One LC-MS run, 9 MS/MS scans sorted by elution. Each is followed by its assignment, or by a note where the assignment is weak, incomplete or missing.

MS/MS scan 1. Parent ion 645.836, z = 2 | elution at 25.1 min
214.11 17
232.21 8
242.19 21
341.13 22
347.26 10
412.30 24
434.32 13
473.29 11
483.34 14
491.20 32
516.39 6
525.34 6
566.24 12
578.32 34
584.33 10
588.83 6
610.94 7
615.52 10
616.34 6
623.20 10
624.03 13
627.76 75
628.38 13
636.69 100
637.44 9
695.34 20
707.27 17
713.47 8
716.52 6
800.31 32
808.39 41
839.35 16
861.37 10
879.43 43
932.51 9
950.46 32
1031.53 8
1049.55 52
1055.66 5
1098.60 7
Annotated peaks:
  214.11 a2
  242.19 b2
  341.13 b3
  347.26 y3
  412.30 b4
  434.32 y4
  473.29 y5-18
  483.34 b5
  491.20 y5
  516.39 y11-18^2
  525.34 y11^2
  578.32 y6
  584.33 b6
  636.69 precursor-18^2
  695.34 b7-18
  707.27 y7
  713.47 b7
  800.31 b8
  808.39 y8
  839.35 b9-18
  861.37 y9-18
  879.43 y9
  932.51 y10-18
  950.46 y10
  1031.53 y11-18
  1049.55 y11
  1098.60 b12-18
What it could be:
1. [Carbamidomethyl]-AIVAATESGSTAR | likely

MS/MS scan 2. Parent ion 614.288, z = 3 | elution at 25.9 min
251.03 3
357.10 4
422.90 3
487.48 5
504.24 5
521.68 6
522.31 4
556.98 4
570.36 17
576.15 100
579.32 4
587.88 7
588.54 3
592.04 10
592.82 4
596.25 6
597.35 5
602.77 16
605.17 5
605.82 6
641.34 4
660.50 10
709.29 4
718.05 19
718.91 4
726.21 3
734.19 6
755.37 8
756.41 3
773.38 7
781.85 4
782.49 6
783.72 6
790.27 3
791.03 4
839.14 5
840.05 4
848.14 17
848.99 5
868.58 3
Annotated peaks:
  251.03 a2
  422.90 b7^2
  522.31 b4
  570.36 y14-18^3 or y14-17^3
  576.15 y14^3
  592.04 y10^2 or b10-18^2
  660.50 y11^2 or b11-18^2
  718.05 y12^2
  755.37 y6
  756.41 y6 M+1
  781.85 y13^2
  848.14 b14^2
  868.58 y7
What it could be:
1. N[Deamidated]YKDHANELNHEVEK | toss-up
2. NYKDHAN[Deamidated]ELNHEVEK | long shot
These differ only in where the modification sits.

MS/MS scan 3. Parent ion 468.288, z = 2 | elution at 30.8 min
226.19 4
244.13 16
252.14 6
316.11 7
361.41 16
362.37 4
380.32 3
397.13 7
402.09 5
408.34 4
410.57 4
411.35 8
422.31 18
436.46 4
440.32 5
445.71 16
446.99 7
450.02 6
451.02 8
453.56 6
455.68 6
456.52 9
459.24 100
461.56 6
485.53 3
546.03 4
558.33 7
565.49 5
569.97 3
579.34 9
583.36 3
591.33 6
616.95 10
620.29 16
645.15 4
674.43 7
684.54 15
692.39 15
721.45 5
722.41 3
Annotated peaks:
  226.19 y2-18
  244.13 y2
  252.14 b2
  411.35 y7^2
  459.24 precursor-18^2
  579.34 b5
  583.36 y5
  674.43 b6-18
  684.54 y6
  692.39 b6
What it could be:
1. [Carbamidomethyl]-GHTLLIPK | likely
2. GH[Carbamidomethyl]TLLIPK | long shot
These differ only in where the modification sits.

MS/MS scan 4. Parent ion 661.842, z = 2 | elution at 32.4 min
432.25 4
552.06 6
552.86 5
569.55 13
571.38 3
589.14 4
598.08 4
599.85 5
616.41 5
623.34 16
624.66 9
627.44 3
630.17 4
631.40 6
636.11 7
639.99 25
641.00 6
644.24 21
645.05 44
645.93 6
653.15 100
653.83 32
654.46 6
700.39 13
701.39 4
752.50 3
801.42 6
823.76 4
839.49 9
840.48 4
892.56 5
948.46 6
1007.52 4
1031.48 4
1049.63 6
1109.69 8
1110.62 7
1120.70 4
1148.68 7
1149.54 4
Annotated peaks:
  571.38 b6
  623.34 y5
  653.15 precursor-18^2
  700.39 b7
  701.39 b7 M+1
  752.50 y6
  801.42 b8
  839.49 y7
  840.48 y7 M+1
  948.46 b9
  1031.48 b10-18
  1049.63 b10
  1109.69 y11
  1110.62 y11 M+1
  1120.70 a11
  1148.68 b11
  1149.54 b11 M+1
What it could be:
1. [Carbamidomethyl]-RGGGVSETFTVR | toss-up

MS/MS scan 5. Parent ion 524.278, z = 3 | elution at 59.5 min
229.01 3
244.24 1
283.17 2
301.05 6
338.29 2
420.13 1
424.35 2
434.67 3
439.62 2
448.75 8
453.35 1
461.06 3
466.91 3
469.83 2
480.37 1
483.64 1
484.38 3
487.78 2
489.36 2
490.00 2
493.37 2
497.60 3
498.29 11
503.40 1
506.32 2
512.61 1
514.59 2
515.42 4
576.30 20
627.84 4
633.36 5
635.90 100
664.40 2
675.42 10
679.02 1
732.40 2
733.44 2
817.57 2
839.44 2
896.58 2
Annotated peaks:
  283.17 b3-18
  301.05 b3
  448.75 b8^2
  498.29 b9^2
  576.30 y5
  635.90 y11^2
  675.42 y6
  896.58 b8
What it could be:
1. DGQPVDK[Carbamidomethyl]VVGFQPK | long shot

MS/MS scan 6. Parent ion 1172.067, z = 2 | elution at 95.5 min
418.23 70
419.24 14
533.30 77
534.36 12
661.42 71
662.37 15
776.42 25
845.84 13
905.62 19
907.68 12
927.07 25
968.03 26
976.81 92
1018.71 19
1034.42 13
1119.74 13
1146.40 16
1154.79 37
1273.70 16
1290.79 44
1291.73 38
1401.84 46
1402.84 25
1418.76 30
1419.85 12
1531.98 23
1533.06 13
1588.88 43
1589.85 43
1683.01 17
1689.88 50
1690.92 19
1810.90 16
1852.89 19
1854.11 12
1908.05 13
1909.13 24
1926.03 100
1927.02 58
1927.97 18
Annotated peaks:
  418.23 y3
  419.24 y3 M+1
  533.30 y4
  534.36 y4 M+1
  661.42 y5
  662.37 y5 M+1
  776.42 y6
  845.84 y15^2
  905.62 y7
  907.68 b8-18
  927.07 y16^2
  976.81 y17^2
  1018.71 y8
  1034.42 y18^2
  1119.74 y9
  1273.70 y11-17
  1290.79 y11
  1291.73 y11 M+1
  1418.76 y12
  1419.85 y12 M+1
  1531.98 y13
  1533.06 y13 M+1
  1588.88 y14
  1589.85 y14 M+1
  1683.01 b15
  1689.88 y15
  1690.92 y15 M+1
  1810.90 b16
  1852.89 y16
  1908.05 b17-18
  1926.03 b17
  1927.02 b17 M+1
What it could be:
1. LYDVYTGIQNGTLEDKN[Deamidated]GWR | very likely
Share of listed intensity explained: 84%
Stretches of unproven order: L1-Y2, N10-G11, G18-R20

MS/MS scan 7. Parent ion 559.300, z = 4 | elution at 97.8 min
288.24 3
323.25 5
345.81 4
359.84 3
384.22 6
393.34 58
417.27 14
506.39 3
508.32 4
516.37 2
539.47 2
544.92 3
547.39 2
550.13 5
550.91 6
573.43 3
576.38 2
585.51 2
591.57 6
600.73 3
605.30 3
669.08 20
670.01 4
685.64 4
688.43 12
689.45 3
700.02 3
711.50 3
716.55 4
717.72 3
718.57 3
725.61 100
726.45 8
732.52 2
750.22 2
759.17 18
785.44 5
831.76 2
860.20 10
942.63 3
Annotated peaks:
  288.24 y2
  393.34 y7^2
  417.27 y3
  508.32 b4
  516.37 y4
  573.43 y5
  605.30 b5
  669.08 b11^2
  685.64 y12^2
  688.43 y6
  689.45 y6 M+1
  725.61 b12^2
  759.17 y13^2
  785.44 y7
  860.20 b15^2
What it could be:
1. SKYEPLFDKVELPN[Deamidated]GVELR | near certain
Share of listed intensity explained: 74%
Stretches of unproven order: S1-E4, D8-E11, L18-R19

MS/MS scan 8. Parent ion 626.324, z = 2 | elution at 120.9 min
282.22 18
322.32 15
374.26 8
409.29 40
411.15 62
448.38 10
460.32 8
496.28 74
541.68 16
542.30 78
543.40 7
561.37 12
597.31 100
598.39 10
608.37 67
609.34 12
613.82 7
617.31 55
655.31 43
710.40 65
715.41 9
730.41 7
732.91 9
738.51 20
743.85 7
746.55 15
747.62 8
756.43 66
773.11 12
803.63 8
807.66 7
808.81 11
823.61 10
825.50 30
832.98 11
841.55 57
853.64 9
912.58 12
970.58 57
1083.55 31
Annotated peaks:
  282.22 b3
  322.32 y2
  409.29 y3
  411.15 b4
  496.28 y4
  542.30 b5
  543.40 b5 M+1
  597.31 y5
  598.39 y5 M+1
  617.31 precursor-18^2
  655.31 b6
  710.40 y6
  738.51 b7-18
  756.43 b7
  825.50 b8-18
  841.55 y7
  970.58 y8
  1083.55 y9
What it could be:
1. [Delta:H(2)C(2)]-AAIEMLTSSFR | very likely
Share of listed intensity explained: 75%
Stretches of unproven order: A1-A2, F10-R11

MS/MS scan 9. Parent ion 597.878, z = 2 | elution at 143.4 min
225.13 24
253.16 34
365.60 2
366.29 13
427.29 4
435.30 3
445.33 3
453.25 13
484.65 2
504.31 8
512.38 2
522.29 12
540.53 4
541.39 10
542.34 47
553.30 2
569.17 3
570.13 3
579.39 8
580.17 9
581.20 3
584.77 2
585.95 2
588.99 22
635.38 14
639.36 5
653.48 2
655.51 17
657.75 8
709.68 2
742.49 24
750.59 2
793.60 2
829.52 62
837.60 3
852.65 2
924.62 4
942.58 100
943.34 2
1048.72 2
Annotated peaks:
  225.13 a2
  253.16 b2
  366.29 b3
  427.29 y5-18
  435.30 b4-18
  445.33 y5
  453.25 b4
  512.38 a5
  522.29 b5-18
  540.53 b5
  542.34 y6
  588.99 precursor-18^2
  635.38 b6-18
  653.48 b6
  655.51 y7
  742.49 y8
  750.59 b7
  829.52 y9
  924.62 y10-18
  942.58 y10
  1048.72 b11
What it could be:
1. [Delta:H(2)C(2)]-ILLSSLPGAAVK | toss-up

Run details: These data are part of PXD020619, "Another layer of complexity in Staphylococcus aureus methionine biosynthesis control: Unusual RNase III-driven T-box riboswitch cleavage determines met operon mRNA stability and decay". The sample was prepared from Staphylococcus aureus subsp. aureus str. Newman. Sample details: strain: Newman; material: cells; medium: chemically defined medium without methionine; treatment: methionine addition after methionine deprivation; dose: 10 mM methionine; time: 240 min after methionine addition; method: Orbitrap Elite, label-free. Protein digestion was performed with trypsin. Fragment ions were generated by CID. Fragments were measured at unit resolution, so match them within 0.5 m/z.